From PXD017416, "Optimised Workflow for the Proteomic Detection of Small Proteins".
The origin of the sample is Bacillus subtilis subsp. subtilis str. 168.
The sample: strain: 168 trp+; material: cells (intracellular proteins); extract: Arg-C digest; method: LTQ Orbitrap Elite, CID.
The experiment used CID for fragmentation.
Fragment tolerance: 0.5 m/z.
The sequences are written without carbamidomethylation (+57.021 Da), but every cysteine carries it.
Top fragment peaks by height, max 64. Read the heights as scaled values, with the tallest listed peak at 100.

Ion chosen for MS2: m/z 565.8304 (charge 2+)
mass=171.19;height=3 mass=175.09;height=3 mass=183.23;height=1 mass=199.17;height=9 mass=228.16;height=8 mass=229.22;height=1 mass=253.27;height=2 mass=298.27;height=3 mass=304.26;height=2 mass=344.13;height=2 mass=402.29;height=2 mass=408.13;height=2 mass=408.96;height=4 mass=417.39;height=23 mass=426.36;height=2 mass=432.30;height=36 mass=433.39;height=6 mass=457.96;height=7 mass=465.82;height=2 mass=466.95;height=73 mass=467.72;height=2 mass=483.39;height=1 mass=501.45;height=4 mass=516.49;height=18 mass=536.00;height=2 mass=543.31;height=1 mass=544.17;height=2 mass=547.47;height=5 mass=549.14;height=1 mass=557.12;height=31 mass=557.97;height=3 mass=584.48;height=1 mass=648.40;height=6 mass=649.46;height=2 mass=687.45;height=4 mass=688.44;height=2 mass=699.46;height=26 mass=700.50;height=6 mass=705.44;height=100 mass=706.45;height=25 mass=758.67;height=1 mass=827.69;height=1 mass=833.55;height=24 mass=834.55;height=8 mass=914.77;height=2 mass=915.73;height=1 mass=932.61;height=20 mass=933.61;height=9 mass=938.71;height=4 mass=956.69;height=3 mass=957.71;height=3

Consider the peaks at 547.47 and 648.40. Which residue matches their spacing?
The interval measures 100.93 and matches threonine (T), residue mass 101.05.

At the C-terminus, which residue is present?
Arginine, R.

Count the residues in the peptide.
The peptide is 10 residues long.

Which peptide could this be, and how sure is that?
VVVKGTDKER [high, 99%]

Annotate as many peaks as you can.
171.19 → a2
175.09 → y1
199.17 → b2
298.27 → b3
304.26 → y2
417.39 → y7++
426.36 → b4
432.30 → y3
433.39 → y3 iso1
457.96 → y8-H2O++
466.95 → y8++
483.39 → b5
516.49 → y9++
547.47 → y4
557.12 → parent-H2O++
584.48 → b6
648.40 → y5
649.46 → y5 iso1
687.45 → y6-H2O
699.46 → b7
700.50 → b7 iso1
705.44 → y6
706.45 → y6 iso1
833.55 → y7
834.55 → y7 iso1
932.61 → y8
933.61 → y8 iso1
938.71 → b9-H2O
956.69 → b9
957.71 → b9 iso1

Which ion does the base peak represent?
m/z 705.44 is due to y6, that is, the last 6 residues (GTDKER), charge 1+.